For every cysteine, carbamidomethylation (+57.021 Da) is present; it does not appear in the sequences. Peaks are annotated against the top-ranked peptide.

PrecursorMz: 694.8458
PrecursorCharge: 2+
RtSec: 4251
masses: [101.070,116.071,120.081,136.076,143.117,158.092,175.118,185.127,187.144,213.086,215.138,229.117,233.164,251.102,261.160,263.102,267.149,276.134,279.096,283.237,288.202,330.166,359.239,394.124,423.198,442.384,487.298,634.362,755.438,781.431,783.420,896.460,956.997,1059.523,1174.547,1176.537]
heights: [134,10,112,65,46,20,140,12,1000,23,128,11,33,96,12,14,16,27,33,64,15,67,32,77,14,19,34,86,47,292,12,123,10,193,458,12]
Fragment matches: 175.118: y1 | 288.202: y2 | 359.239: y3 | 487.298: y4 | 634.362: y5 | 781.431: y6 | 896.460: y7 | 1059.523: y8 | 1174.547: y9 | 215.138: b2 | 330.166: b3 | 158.092: y1-NH3 | 187.144: a2 | 185.127: internal AI | 229.117: internal ID | 251.102: internal DY-CO | 263.102: internal DF | 276.134: internal FQ | 279.096: internal DY | 394.124: internal DYD | 101.070: immonium Q | 120.081: immonium F | 136.076: immonium Y
Suggested sequence: TIDYDFFQAIR - confident
Formula: C65H93N15O19 | Cleavages seen: 9 of 10 | Precursor neutral mass: 1387.677 Da

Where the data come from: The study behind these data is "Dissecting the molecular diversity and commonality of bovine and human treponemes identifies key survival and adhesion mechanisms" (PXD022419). Sample details: material: cell pellet. Proteins were cut into peptides with trypsin. Analysis was carried out on Q Exactive.